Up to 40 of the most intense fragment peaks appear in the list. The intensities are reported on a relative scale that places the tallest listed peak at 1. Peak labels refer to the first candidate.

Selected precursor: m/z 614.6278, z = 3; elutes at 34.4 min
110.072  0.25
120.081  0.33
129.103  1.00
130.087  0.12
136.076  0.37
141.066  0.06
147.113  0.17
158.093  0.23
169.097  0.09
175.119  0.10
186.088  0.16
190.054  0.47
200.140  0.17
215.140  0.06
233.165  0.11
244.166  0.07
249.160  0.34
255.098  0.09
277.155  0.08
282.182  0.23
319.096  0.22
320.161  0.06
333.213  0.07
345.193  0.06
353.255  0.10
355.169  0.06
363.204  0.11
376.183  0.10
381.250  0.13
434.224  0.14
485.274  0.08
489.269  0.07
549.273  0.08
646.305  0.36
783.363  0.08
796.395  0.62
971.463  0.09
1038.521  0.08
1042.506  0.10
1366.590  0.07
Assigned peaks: 147.113 is y(1); 434.224 is y(4); 646.305 is y(6); 783.363 is y(7); 1366.590 is y(12); 200.140 is b(2); 363.204 is b(3); 129.103 is y(1)-H2O; 130.087 is y(1)-NH3; 345.193 is b(3)-H2O; 110.072 is imm(H); 120.081 is imm(F); 136.076 is imm(Y)
Assignment: AKYIYDSAFHPDTGEK (very likely)
PTMs: none | Elemental formula: C84H120N20O27 | Calculated mass: 1840.8632 Da | Precursor error: -0.9 ppm | Matched intensity: 45% | Cleavages seen: 7 of 15 | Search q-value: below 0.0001 | Residues whose order the peaks leave open: A1-K2, Y5-F9, P11-D12, T13-E15

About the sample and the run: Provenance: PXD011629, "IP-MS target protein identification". Monoclonal antibodies were used to immunoprecipitate their target proteins from cell culture extracts, maize or zebrafish tissue lysates. The specific bands, identified by comparison with a negative antibody control on SDS-PAGE and Western blot, were excised and analysed by LC-MS/MS to identify the antigen. Conditions of this sample: material: SDS-PAGE gel band of immunoprecipitate; treatment: immunoprecipitation with monoclonal antibody; extract: antibody pull-down, in-gel digest. Enzymatic digestion was performed using trypsin. Spectra were acquired by HCD fragmentation.